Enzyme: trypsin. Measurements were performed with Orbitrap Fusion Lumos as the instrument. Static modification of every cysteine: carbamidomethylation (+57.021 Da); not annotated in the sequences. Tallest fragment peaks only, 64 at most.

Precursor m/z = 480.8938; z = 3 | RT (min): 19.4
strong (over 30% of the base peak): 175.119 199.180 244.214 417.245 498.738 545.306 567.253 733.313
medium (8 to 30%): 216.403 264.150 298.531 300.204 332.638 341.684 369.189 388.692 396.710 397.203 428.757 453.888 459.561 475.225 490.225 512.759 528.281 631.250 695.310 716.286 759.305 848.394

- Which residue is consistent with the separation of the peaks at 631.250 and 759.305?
  Between the peaks lies a gap of 128.055, matching glutamine (Q), for which the residue mass is 128.059.

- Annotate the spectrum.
  y1 = 175.119 | y4-H2O 2+ = 264.150 | y5 2+ = 341.684 | b3 = 369.189 | y6-H2O 2+ = 396.710 | y6-NH3 2+ = 397.203 | y3 = 417.245 | parent-CH4SO 3+ = 459.561 | y4-NH3 = 528.281 | y4 = 545.306 | b5-CH4SO = 567.253 | b5 = 631.250 | b6-CH4SO = 695.310 | b6 = 759.305

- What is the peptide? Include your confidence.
  RPDM(ox)DQHQLER, probability 99%

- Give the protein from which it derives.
  Gtpase activating protein, putative (EHI_140140, C4M463), residues 105 to 115.